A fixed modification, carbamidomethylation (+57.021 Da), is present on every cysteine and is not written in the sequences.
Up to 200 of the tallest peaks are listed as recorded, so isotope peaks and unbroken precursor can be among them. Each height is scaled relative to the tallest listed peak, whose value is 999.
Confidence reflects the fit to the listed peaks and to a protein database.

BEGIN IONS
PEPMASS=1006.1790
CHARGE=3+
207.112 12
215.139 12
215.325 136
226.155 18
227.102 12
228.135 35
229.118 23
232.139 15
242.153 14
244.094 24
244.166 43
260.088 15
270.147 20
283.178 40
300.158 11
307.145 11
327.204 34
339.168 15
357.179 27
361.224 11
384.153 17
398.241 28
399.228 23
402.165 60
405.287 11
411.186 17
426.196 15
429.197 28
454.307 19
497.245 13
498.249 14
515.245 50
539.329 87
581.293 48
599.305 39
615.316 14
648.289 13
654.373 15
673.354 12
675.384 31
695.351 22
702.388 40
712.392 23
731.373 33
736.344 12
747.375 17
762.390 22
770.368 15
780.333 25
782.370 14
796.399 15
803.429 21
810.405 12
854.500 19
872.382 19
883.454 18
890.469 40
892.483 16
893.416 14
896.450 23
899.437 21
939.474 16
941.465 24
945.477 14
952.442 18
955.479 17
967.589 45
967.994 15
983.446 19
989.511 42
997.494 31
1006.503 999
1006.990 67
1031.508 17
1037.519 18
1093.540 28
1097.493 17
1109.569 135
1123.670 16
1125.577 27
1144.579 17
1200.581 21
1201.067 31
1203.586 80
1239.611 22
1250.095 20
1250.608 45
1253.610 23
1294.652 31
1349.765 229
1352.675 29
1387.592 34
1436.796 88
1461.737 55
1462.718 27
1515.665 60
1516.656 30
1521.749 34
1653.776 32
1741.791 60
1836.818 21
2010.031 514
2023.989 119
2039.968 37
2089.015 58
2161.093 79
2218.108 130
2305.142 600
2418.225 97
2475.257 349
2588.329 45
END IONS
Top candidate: EALDLGISGPEGIEISRPEELEAEAVHR
Certainty: fairly confident
Modifications: none
Molecular formula: C129H210N36O47
Monoisotopic mass: 3015.5149 Da
Mass error: +0.1 ppm
Matched intensity: 29%
Bonds covered: 9 of 27
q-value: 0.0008
Source protein: Collapsin response mediator protein 5.1 (dpysl5a, Q52PJ7)
Organism: Danio rerio
Precursor neutral mass: 3015.515 Da
Residues whose order the peaks leave open: E1-D4, P10-E11, I13-A23, E24-R28
Peak annotations:
y16++: 939.474
y17++: 967.994
y19: 2161.093
y20: 2218.108
y20++: 1109.569
y21: 2305.142
y22: 2418.225
y23: 2475.257
y24: 2588.329
y24++: 1294.652
b4: 429.197
b6: 599.305
b7: 712.392
b23++: 1203.586
y21-NH3++: 1144.579
b4-H2O: 411.186
b6-H2O: 581.293
int. ALD: 300.158

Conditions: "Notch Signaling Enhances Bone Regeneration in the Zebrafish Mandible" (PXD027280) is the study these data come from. Taxon: Danio rerio. Conditions of this sample: material: regenerating mandible tissue. Proteolytic enzyme: trypsin. Acquisition instrument: Q Exactive HF. Fragment m/z values are singly charged equivalents where a charge could be assigned, and as recorded otherwise.